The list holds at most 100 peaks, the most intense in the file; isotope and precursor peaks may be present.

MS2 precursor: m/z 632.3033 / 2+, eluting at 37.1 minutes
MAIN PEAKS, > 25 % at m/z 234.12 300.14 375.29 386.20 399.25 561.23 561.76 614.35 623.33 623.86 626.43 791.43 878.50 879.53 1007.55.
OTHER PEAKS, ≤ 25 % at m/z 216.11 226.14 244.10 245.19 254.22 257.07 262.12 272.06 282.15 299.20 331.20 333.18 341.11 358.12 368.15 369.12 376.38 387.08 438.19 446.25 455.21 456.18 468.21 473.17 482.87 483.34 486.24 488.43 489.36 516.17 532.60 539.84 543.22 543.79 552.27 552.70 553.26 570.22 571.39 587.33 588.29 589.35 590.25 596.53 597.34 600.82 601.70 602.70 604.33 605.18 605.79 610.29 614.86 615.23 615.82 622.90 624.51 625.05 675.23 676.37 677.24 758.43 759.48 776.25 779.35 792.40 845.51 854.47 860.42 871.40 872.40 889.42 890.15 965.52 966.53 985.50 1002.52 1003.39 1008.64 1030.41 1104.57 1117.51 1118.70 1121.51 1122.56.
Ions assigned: y2 +DK 262.12, y3 +L 375.29, y4 +I 488.43, y5 +T 589.35, y6 +S 676.37, y7 +D 791.43, y8 +S 878.50, y9 +E 1007.55, y10 +N 1121.51, y10++ 561.23, b3 +AAN 257.07, b4 +E 386.20, b5 +S 473.17, b6 +D 588.29, b7 +S 675.23, b8 +T 776.25, b9 +I 889.42, b10 +L 1002.52, b11 +D 1117.51, y2-H2O 244.10, y5-H2O 571.39, y8-H2O 860.42, y10-NH3 1104.57, b4-H2O 368.15, b4-NH3 369.12, b5-H2O 455.21, b5-NH3 456.18, b6-H2O 570.22, b9-H2O 871.40, b10-NH3 985.50, a4 or y3-NH3 358.12, p-H2O++ 623.33, y3 isotope 376.38, b4 isotope 387.08, y4 isotope 489.36, y5 isotope 590.25, y6 isotope 677.24, y7 isotope 792.40, y8 isotope 879.53, b10 isotope 1003.39, y9 isotope 1008.64, b11 isotope 1118.70, y10 isotope 1122.56
Peptide: AANESDSTILDK (99%)
PTMs: none; Elemental formula: C51H86N14O23; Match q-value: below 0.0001; Source protein: E1 ubiquitin-activating enzyme (AB1Y20_007179, A0AB34IWQ4); Protein positions: 677-688; Organism: Prymnesium parvum; Precursor neutral mass: 1262.592 Da; Residues the ladder does not order: none

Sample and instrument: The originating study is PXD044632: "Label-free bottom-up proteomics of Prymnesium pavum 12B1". The sample was sourced from Prymnesium parvum. Conditions of this sample: strain: 12B1; material: lyophilized cell pellet; extract: tryptic peptides (urea/SDS lysate). Proteolytic enzyme: trypsin. Mass spectrometer: Orbitrap Fusion. Fragmentation method: CID. Fragment tolerance: 0.5 m/z.